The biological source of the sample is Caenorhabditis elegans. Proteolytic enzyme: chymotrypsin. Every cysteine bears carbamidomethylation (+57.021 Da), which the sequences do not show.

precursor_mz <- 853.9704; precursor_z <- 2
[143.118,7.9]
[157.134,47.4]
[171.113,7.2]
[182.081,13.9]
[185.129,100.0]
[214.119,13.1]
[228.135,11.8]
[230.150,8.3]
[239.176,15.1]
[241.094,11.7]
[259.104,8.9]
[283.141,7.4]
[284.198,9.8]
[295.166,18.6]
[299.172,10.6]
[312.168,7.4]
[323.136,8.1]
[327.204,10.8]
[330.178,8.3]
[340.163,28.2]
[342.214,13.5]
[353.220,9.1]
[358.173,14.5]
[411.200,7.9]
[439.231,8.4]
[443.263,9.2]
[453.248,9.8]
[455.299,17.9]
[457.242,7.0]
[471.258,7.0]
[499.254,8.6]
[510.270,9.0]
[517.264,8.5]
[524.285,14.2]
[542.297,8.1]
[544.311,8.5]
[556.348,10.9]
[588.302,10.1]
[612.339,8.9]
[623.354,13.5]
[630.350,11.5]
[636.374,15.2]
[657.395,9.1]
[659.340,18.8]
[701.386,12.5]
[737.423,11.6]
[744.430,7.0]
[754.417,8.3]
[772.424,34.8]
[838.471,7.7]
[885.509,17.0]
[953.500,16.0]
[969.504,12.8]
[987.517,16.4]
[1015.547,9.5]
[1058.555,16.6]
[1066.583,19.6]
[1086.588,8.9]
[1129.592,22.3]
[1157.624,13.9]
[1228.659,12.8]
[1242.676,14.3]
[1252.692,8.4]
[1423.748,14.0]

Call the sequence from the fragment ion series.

The uncharged mass of the precursor at m/z 853.9704 (2+) is 1705.926 Da.

Here is the y series, read from the C-terminus and starting from water plus a proton (19.018):
y1 182.081: +163.063 = Y
y2 295.166: +113.085 = L/I
y? 636.374: +341.208 = an open gap
y? 737.423: +101.049 = T
y? 838.471: +101.048 = T
y? 953.500: +115.029 = D
y? 1066.583: +113.083 = L/I
y? 1252.692: +186.109 = a gap consistent with S + V
y? 1423.748: +171.056 = a gap consistent with G + N
The gap from the last y ion to the whole peptide (MH+) is 283.19, which corresponds to an open gap

b ladder from the N-terminus, baseline proton = 1.007:
b2 185.129: +184.122 = a gap consistent with A + L/I
b3 284.198: +99.069 = V
b? 542.297: +258.099 = possibly E + E

The complement of y 1252.692 lies 87.05 from b 542.297: S
The complement of y 1066.583 lies 99.06 from b 542.297: V

From these steps alone: {184.122}V{171.056}SVLDTT{341.208}LY. L = Leu or Ile.

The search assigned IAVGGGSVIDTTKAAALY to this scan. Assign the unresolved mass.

184.122 = IA (calculated 184.121)
171.056 = GGG (calculated 171.064)
341.208 = KAAA (calculated 341.206)
Total: 1705.925 Da calculated, 1705.926 Da from the precursor.

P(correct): 99%
Fragment annotation: 182.08 = y1 | 295.17 = y2 | 636.37 = y6 | 737.42 = y7 | 838.47 = y8 | 953.50 = y9 | 1066.58 = y10 | 1252.69 = y12 | 1423.75 = y15 | 185.13 = b2 | 284.20 = b3 | 542.30 = b7 | 524.29 = b7-H2O | 623.35 = b8-H2O | 157.13 = a2 | 214.12 = int(VGG) | 228.14 = int(AVG) | 259.10 = int(GGGS) | 327.20 = int(AAAL) | 342.21 = int(KAAA)